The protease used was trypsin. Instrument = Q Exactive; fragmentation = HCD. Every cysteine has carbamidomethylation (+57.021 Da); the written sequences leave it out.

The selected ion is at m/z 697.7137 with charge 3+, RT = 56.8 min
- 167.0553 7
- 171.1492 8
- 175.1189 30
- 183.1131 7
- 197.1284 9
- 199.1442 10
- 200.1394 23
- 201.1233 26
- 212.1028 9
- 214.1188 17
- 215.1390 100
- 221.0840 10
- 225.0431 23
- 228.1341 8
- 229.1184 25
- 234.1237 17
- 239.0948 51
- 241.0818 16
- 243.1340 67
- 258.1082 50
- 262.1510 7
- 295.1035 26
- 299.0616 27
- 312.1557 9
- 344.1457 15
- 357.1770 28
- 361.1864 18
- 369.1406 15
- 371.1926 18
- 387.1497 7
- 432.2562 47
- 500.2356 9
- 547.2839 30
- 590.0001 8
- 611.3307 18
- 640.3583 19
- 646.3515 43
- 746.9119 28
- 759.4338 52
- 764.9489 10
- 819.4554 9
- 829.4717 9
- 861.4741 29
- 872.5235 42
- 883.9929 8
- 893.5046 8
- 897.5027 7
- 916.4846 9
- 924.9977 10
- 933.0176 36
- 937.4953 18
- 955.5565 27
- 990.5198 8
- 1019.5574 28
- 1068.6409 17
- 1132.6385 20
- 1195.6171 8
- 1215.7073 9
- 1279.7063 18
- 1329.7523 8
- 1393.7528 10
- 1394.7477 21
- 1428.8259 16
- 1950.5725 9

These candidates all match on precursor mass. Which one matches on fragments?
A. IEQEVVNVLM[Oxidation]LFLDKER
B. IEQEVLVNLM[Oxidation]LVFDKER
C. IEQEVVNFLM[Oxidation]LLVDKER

IEQEVVNFLM[Oxidation]LLVDKER, labeled C. Series b and y, matched ions: 11 for A, 8 for B and 16 for C.

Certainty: very high, 99%
Peak labels: 171.1492: internal VV-CO | 175.1189: y1 | 199.1442: internal VV | 201.1233: internal EV-CO | 214.1188: internal VN | 215.1390: a2 | 229.1184: internal EV | 243.1340: b2 | 258.1082: internal EQ | 357.1770: internal QEV | 361.1864: internal VNF | 369.1406: internal EQE-H2O | 371.1926: b3 | 387.1497: internal EQE | 432.2562: y3 | 500.2356: b4 | 547.2839: y4 | 640.3583: y10++ | 646.3515: y5 | 746.9119: y12++ | 759.4338: y6 | 872.5235: y7 | 916.4846: y15-NH3++ | 924.9977: y15++ | 955.5565: y8-CH4SO | 1019.5574: y8 | 1068.6409: y9-CH4SO | 1132.6385: y9 | 1215.7073: y10-CH4SO | 1279.7063: y10 | 1329.7523: y11-CH4SO | 1393.7528: y11 | 1428.8259: y12-CH4SO